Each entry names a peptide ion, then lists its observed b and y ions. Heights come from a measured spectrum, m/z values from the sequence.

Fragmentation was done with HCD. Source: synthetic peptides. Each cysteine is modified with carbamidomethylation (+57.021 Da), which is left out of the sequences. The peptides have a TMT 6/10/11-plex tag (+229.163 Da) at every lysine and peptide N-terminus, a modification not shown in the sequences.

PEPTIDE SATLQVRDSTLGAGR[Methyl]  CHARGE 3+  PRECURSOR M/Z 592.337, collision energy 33
189.135	400	y1
317.193	110	y3
374.215	320	y4
388.239	80	b2
487.299	200	y5
489.287	240	b3
493.303	360	b7(2+)
523.291	80	y10(2+)
550.817	749	b8(2+)
587.320	280	y11(2+)
594.333	100	b9(2+)
602.371	400	b4
643.862	90	y12(2+)
644.857	220	b10(2+)
675.378	490	y7
694.386	130	y13(2+)
701.399	210	b11(2+)
729.905	749	y14(2+)
730.430	599	b5
765.428	609	b13(2+)
790.405	360	y8
793.939	999	b14(2+)
829.498	120	b6

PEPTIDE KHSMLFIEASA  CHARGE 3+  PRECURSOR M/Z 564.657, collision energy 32
177.087	220	y2
248.124	20	y3
362.747	10	b2(2+)
406.263	30	b3(2+)
471.783	150	b4(2+)
528.325	480	b5(2+)
601.860	999	b6(2+)
658.402	370	b7(2+)
722.923	480	b8(2+)
758.442	110	b9(2+)

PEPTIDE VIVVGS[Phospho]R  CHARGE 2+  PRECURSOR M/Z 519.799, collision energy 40
175.119	320	y1
329.239	669	b1
442.323	729	b2
541.391	999	b3
640.460	400	b4
697.481	60	b5

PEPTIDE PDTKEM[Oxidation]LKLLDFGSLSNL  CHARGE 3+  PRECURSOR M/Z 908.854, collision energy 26
246.145	250	y2
333.177	214	y3
442.250	357	b2
515.303	214	b5(2+)
588.820	107	b6(2+)
590.314	107	y6
737.383	428	y7
823.991	178	b8(2+)
880.533	321	b9(2+)
937.075	321	b10(2+)
994.589	999	b11(2+)
1068.123	143	b12(2+)
1140.150	178	b14(2+)
1142.155	321	y16(2+)
1196.692	357	b15(2+)
1240.208	285	b16(2+)

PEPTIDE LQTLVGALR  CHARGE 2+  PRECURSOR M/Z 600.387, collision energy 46
175.119	999	y1
288.203	70	y2
343.254	350	b1
359.240	40	y3
416.262	110	y4
471.313	430	b2
515.330	90	y5
572.361	659	b3
628.414	80	y6
685.445	430	b4
729.462	90	y7
784.513	120	b5
841.534	230	b6
857.520	100	y8
912.572	40	b7

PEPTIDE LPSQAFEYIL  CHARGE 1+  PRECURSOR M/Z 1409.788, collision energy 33
343.254	999	b1
440.307	70	b2
527.339	150	b3
655.398	410	b4
726.435	480	b5
873.503	310	b6
1002.546	639	b7
1067.541	70	y9
1165.609	480	b8
1278.693	210	b9

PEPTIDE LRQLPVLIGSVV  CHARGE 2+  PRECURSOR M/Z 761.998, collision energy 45
118.086	40	y1
217.155	100	y2
343.254	90	b1
468.813	999	b6(2+)
499.355	170	b2
525.355	659	b7(2+)
581.897	100	b8(2+)
627.414	90	b3
653.924	20	b10(2+)
740.498	140	b4
837.551	50	b5
896.582	10	y9
936.619	360	b6
1049.703	240	b7
1162.787	20	b8
1219.809	20	b9

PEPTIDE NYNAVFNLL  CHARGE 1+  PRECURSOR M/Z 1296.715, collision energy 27
344.213	110	b1
507.276	150	b2
621.319	230	b3
692.357	529	b4
791.425	999	b5
938.493	529	b6
1052.536	609	b7
1165.620	769	b8

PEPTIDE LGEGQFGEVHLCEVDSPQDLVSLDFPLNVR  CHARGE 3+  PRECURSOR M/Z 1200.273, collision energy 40
175.119	130	y1
274.187	40	y2
343.254	100	b1
388.230	40	y3
400.276	50	b2
501.314	60	y4
529.318	160	b3
586.340	80	b4
598.367	220	y5
642.333	360	b10(2+)
698.875	100	b11(2+)
714.398	370	b5
745.436	959	y6
778.890	90	b12(2+)
843.411	130	b13(2+)
860.462	100	y7
861.467	200	b6
892.946	30	b14(2+)
918.488	210	b7
950.459	70	b15(2+)
973.547	50	y8
993.975	30	b16(2+)
1047.531	999	b8
1060.579	200	y9
1146.599	689	b9
1159.647	110	y10
1164.044	30	b19(2+)
1272.731	200	y11
1283.658	110	b10
1387.758	60	y12
1396.742	30	b11
1515.817	20	y13
1612.869	140	y14
1685.815	10	b13
1699.901	100	y15
1814.928	40	y16
1913.997	10	y17

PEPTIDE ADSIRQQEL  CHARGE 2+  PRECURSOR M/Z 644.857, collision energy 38
132.102	125	y1
261.145	31	y2
301.207	281	b1
386.729	500	b5(2+)
389.203	62	y3
416.234	999	b2
450.759	219	b6(2+)
503.266	593	b3
514.788	187	b7(2+)
579.309	500	b8(2+)
616.350	812	b4
673.363	94	y5
772.451	156	b5
786.447	94	y6
873.479	780	y7
900.510	31	b6
988.506	219	y8